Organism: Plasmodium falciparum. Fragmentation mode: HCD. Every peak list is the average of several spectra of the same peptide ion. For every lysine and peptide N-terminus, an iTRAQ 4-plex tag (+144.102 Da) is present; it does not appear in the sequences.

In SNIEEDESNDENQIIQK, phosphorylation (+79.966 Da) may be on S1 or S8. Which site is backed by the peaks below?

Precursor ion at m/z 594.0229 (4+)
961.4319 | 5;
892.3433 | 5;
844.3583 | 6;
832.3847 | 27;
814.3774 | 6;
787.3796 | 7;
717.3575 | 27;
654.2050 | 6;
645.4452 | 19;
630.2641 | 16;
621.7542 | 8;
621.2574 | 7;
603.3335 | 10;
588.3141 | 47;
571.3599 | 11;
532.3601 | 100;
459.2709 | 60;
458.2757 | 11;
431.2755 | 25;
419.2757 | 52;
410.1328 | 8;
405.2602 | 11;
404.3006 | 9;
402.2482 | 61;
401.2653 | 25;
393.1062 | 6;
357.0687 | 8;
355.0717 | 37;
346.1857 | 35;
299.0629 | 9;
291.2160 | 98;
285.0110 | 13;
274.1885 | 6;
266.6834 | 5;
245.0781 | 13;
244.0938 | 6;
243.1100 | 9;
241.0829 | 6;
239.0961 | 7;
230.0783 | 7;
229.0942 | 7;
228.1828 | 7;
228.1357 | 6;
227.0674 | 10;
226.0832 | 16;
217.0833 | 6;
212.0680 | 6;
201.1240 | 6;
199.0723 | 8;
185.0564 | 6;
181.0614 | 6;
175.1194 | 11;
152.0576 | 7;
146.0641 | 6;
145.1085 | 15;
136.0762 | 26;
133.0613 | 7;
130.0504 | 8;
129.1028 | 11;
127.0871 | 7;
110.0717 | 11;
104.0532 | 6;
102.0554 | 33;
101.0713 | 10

The observation of b2 at 346.1857, b3 at 459.2709 and b4 at 588.3141 is consistent with S8 and inconsistent with S1. Site: S8. Peptide: SNIEEDES(ph)NDENQIIQK.

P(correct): 0.99
Fragment annotation:
101.0713: imm(Q)
102.0554: imm(E)
145.1085: whole tag
217.0833: internal-ED-CO
226.0832: internal-EN-H2O
227.0674: internal-ED-H2O
228.1357: internal-NI
230.0783: internal-ND
243.1100: internal-NQ
244.0938: internal-EN
245.0781: internal-ED
266.6834: y3 2+
274.1885: y1-NH3
291.2160: y1
346.1857: b2
401.2653: y2-H2O
402.2482: y2-NH3
419.2757: y2
431.2755: a3
459.2709: b3
532.3601: y3
588.3141: b4
645.4452: y4
717.3575: b5
814.3774: b6-H2O
832.3847: b6
961.4319: b7